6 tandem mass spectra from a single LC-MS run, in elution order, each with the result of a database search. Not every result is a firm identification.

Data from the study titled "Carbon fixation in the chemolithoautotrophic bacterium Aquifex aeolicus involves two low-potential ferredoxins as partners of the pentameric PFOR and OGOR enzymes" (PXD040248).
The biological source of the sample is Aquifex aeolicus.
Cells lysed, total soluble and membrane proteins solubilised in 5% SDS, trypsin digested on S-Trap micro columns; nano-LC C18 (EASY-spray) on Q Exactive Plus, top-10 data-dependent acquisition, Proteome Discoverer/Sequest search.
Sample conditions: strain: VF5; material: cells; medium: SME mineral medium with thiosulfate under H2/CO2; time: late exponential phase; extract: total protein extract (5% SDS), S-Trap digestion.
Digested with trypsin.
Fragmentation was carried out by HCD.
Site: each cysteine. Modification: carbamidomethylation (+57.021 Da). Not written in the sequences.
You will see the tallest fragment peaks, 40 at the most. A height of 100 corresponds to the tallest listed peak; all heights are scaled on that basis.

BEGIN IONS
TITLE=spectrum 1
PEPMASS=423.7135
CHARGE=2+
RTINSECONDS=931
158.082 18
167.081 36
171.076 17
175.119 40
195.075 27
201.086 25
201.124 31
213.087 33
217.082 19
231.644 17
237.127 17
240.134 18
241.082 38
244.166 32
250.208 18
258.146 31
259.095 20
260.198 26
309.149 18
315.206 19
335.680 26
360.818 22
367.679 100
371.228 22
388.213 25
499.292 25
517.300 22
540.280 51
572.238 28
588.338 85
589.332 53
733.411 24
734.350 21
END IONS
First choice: EEAEQIK, 0.55
Fragment matches:
241.08,b2-H2O
259.10,b2
260.20,y2
371.23,y3-NH3
499.29,y4-H2O
517.30,y4
588.34,y5

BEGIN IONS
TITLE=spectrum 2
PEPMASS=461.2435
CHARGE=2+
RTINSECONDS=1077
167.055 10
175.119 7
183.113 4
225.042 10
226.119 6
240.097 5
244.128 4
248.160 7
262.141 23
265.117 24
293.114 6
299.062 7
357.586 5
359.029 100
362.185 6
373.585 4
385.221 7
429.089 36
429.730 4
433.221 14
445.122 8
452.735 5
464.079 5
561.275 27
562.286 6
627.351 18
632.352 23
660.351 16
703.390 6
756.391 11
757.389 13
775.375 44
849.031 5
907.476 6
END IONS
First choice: RFEQVDK, 0.65
Fragment matches:
244.13,y2-H2O
262.14,y2
433.22,b3
452.74,precursor-NH3 2+
561.28,b4
632.35,a5
660.35,b5
775.38,b6

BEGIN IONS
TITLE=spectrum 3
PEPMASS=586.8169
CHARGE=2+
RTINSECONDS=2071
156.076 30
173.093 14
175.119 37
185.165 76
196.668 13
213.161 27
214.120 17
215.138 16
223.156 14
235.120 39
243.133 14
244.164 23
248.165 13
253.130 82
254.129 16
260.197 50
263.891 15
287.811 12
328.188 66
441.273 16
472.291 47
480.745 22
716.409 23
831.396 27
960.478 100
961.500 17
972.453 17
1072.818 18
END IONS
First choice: unidentified

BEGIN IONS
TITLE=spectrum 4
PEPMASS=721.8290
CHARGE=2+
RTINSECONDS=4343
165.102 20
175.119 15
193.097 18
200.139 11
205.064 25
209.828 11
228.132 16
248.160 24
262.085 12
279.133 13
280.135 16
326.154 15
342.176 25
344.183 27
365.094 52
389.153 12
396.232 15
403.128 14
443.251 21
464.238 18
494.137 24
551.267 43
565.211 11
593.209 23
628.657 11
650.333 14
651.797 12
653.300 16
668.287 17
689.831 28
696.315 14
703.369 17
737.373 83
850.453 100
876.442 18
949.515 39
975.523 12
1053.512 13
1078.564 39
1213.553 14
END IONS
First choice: no confident match

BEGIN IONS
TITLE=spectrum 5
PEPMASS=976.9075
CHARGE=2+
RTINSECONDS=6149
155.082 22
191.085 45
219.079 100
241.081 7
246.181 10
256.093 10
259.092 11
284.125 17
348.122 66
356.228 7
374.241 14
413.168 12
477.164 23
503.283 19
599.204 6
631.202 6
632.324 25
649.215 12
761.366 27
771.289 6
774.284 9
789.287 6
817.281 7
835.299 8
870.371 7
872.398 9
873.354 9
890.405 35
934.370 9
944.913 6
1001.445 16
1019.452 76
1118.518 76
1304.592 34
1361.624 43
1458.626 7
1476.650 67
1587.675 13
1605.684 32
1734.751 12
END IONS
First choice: unknown

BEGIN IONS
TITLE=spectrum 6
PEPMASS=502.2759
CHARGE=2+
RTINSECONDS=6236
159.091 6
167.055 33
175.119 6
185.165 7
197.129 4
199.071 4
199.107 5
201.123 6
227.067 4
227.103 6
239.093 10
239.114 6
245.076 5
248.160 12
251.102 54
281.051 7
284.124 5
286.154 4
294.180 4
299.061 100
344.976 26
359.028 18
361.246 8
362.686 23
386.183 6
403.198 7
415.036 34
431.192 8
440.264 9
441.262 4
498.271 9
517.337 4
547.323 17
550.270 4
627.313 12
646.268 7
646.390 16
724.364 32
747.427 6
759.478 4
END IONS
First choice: EDIVWLTK, 0.90
Fragment matches:
159.09,imm. W
227.07,b2-H2O
245.08,b2
248.16,y2
361.25,y3
547.32,y4
646.39,y5
759.48,y6